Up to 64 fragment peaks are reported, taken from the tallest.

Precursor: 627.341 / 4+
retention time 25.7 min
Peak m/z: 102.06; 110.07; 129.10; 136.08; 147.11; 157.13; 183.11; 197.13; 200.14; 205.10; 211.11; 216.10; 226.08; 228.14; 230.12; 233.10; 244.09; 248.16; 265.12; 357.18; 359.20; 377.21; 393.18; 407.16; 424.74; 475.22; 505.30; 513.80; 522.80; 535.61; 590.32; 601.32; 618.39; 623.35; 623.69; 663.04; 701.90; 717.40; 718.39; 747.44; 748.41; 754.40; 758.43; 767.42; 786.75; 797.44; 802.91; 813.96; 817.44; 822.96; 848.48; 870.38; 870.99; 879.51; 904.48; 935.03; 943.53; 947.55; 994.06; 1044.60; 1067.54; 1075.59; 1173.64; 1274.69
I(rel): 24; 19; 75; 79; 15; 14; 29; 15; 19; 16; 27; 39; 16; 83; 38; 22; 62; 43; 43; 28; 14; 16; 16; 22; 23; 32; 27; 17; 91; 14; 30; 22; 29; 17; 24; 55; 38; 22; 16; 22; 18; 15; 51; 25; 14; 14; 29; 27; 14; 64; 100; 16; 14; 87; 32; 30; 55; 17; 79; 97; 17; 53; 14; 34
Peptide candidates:
1. INEYTQIELKTEPVTELKETK, 99%
Calculated monoisotopic mass: 2505.3214 Da; Source protein: CDC48 cell division cycle protein family member (MMP0176, Q6M0U2); Location: 150-170; Taxon: Methanococcus maripaludis; Residues the ladder does not order: I1-N2, E8-L9, E16-L17
Peak identities: immonium E (102.06), y1-18 (129.10), immonium Y (136.08), y1 (147.11), internal PV (197.13), a2 (200.14), b2-17 (211.11), internal NE-28 (216.10), internal NE-18 (226.08), b2 (228.14), internal TQ (230.12), internal NE (244.09), y2 (248.16), internal YT (265.12), b3 (357.18), y3-18 (359.20), y3 (377.21), internal YTQ (393.18), internal NEY (407.16), y7^2 (424.74), y4 (505.30), y9-18^2 (513.80), y9^2 (522.80), y17^3 (663.04), y12^2 (701.90), y18^3 (717.40), y6 (747.44), y14-18^2 (813.96), y14^2 (822.96), y7 (848.48), y15-17^2 (870.99), y15^2 (879.51), y16^2 (943.53), y8 (947.55), y17^2 (994.06), y9 (1044.60), y18^2 (1075.59), y10 (1173.64), y11 (1274.69)

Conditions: Species in the dataset: Nitratidesulfovibrio vulgaris str. Hildenborough and Methanococcus maripaludis S2. Recorded for this sample: material: whole cells; medium: CCMA medium, anaerobic, 37 °C; time: stationary phase. The proteins had been digested by trypsin. The spectra come from Orbitrap Exploris 480, and fragmentation was by HCD.